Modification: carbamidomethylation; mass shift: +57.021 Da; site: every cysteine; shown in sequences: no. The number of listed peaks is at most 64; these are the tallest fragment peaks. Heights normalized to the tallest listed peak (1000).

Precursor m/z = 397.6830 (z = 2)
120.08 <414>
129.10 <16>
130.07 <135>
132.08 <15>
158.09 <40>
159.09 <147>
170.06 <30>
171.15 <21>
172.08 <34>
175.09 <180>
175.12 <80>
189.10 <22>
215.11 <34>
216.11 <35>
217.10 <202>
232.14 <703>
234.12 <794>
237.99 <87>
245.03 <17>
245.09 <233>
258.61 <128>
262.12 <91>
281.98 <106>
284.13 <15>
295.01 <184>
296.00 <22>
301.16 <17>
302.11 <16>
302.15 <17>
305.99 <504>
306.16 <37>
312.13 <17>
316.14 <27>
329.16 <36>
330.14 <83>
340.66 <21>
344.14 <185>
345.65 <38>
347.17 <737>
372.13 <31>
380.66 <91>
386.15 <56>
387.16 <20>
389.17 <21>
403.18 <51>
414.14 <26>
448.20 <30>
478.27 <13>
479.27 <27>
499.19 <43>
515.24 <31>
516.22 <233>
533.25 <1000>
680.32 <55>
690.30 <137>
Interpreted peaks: 120.08 is imm. F | 158.09 is y1-17 | 159.09 is imm. W | 175.12 is y1 | 215.11 is y2-17 | 232.14 is y2 | 234.12 is a2 | 245.09 is b2-17 | 258.61 is y4-17^2 | 262.12 is b2 | 302.11 is internal-WN(deam) | 329.16 is y3-18 | 330.14 is y3-17 | 340.66 is y5^2 | 347.17 is y3 | 389.17 is prec-17^2 | 448.20 is b3 | 515.24 is y4-18 | 516.22 is y4-17 | 533.25 is y4 | 680.32 is y5
Leading candidate: NFWN(deam)GR
Assignment confidence: 99%
Mods: deamidation on N4
Molecular formula: C36H47N11O10
Monoisotopic mass: 793.3507 Da
Intensity explained: 67%
Cleavages seen: 5 of 5
Measured neutral mass: 793.351 Da
Stretches of unproven order: none

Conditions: Species sampled: Homo sapiens. The peptides result from digestion with trypsin. Fragmentation = HCD.